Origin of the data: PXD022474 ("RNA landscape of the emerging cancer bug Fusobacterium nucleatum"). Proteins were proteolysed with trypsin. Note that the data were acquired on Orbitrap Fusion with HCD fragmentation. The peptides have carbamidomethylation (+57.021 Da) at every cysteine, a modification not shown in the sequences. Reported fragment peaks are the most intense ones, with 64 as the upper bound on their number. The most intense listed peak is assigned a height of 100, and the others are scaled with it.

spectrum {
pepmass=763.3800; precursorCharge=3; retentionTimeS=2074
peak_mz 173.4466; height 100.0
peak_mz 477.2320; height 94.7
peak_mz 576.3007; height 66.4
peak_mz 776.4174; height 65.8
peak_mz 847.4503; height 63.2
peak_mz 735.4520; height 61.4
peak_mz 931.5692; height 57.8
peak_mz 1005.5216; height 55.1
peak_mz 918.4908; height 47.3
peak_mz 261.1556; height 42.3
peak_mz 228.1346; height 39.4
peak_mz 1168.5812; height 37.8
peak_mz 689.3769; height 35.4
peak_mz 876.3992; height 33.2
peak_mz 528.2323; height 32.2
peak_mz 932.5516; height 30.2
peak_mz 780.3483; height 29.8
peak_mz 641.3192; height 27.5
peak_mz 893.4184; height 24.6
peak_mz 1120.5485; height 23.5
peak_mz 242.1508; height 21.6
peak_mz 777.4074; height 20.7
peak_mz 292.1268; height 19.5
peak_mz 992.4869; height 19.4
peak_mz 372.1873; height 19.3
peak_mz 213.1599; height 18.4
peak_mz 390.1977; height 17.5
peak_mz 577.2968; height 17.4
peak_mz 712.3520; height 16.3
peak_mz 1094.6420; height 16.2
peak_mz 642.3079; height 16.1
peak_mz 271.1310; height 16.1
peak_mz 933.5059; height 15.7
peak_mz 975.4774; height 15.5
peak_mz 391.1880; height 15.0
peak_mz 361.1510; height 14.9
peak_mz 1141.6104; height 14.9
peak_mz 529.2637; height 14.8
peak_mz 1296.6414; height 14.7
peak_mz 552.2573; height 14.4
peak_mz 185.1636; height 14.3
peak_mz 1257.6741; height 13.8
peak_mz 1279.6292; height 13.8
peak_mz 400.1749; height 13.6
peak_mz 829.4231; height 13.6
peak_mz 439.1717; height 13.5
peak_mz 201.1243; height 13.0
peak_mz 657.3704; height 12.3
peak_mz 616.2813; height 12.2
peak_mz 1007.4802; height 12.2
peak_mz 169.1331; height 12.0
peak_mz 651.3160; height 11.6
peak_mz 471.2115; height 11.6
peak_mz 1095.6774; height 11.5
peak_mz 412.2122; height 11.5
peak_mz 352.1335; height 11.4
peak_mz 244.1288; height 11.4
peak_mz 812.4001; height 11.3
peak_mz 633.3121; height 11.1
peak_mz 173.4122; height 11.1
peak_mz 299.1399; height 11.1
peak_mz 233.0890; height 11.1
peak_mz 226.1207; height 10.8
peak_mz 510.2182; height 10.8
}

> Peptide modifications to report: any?
Yes: oxidation on M8.

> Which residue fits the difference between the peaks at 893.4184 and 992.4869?
They sit 99.0685 apart, and that matches valine (V) (residue mass 99.0684).

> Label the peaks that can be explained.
[(261.1556, "y2 +NK"), (390.1977, "y3 +E"), (477.2320, "y4 +S"), (576.3007, "y5 +V"), (689.3769, "y6 +L"), (776.4174, "y7 +S"), (847.4503, "y8 +A"), (918.4908, "y9 +A"), (1005.5216, "y10 +S"), (1168.5812, "y11 +Y"), (1296.6414, "y12 +Q"), (228.1346, "b3 +GGL"), (893.4184, "b9"), (992.4869, "b10 +V"), (1120.5485, "b11 +Q"), (244.1288, "y2-NH3"), (372.1873, "y3-H2O"), (1279.6292, "y12-NH3"), (616.2813, "b7-NH3"), (829.4231, "b9-CH4SO"), (876.3992, "b9-NH3"), (185.1636, "internal-IV-CO"), (201.1243, "internal-SL"), (213.1599, "internal-IV"), (292.1268, "internal-QY"), (352.1335, "internal-GFM(ox)")]

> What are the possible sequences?
GGLNSGFM(ox)IVQYSAASLVSENK
Est. probability: 99%

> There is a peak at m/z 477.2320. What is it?
m/z 477.2320 = y4; the last 4 residues (SENK), charge 1+.

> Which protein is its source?
Histidine ammonia-lyase 1 (hutH1, Q8RFC2), residues 380 to 401.